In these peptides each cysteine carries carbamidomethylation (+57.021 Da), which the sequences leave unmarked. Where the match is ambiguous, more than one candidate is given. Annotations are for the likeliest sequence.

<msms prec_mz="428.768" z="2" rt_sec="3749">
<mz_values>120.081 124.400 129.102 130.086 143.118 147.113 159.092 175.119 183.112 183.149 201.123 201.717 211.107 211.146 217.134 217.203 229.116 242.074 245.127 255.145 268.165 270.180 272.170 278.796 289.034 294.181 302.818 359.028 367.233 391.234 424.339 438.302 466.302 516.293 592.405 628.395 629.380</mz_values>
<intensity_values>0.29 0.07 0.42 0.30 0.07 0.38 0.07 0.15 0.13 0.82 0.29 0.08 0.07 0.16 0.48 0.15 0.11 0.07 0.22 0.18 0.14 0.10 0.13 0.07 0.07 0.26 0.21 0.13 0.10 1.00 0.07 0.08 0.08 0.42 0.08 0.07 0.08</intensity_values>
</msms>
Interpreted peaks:
* 391.234 = y3
* 183.149 = a2
* 217.134 = int. PF-CO
* 129.102 = y1-H2O
* 147.113 = y1
* 130.086 = y1-NH3
* 120.081 = Imm-F
* 294.181 = y2
* 245.127 = int. PF
* 211.146 = b2
* 268.165 = b3
* 270.180 = int. IGV
* 367.233 = b4
* 466.302 = b5
What it could be:
  PIGVVPFK: 99%
PTMs: none | Theoretical neutral mass: 855.5218 Da | Share of listed intensity explained: 62% | Backbone bonds with an ion: 6 of 7 | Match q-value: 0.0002 | Protein: Tol-Pal system protein TolB (tolB, B4ESS4) | Location: 38-45 | Protein's organism: Proteus mirabilis | Neutral mass: 855.521 Da

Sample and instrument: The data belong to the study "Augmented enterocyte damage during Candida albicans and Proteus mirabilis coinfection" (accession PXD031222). Species listed for the study: Candida albicans and Proteus mirabilis HI4320. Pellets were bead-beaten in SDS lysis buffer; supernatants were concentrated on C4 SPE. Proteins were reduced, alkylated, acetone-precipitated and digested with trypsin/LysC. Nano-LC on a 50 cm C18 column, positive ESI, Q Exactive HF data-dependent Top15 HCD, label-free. Sample conditions: strain: HI4320; medium: KBM cell culture medium; treatment: none (unconditioned medium); time: 5 h. The digest was prepared with trypsin. These spectra were measured on Q Exactive HF.